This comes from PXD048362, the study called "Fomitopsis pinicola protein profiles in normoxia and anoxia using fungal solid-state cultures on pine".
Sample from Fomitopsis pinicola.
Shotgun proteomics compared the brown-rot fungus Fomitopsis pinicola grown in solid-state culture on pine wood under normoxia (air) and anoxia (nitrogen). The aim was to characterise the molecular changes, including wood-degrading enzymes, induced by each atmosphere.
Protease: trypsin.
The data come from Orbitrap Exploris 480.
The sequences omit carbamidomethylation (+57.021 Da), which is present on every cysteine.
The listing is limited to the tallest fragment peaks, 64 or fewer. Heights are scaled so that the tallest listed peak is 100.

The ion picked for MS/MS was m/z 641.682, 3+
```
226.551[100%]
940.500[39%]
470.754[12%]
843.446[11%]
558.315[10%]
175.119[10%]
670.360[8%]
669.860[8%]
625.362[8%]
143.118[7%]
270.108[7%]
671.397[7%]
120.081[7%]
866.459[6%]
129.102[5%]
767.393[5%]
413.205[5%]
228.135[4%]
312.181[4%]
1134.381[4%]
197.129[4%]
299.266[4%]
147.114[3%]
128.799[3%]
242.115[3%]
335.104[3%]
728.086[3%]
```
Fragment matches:
imm F 120.081
y1+ 175.119
b2+ 197.129
internal PGD 270.108
y2+ 312.181
b4+ 413.205
y8++ 470.754
y4+ 558.315
b6+ 625.362
y5+ 671.397
y7+ 843.446
b9-H2O+ 866.459
y8+ 940.500
Proposed peptides:
- VPESVITASVPGDIFVHR, firm
Mods: none; Chemical formula: C87H139N23O26; Monoisotopic mass: 1922.0262 Da; Matched intensity: 44%; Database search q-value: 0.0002; Precursor neutral mass: 1922.024 Da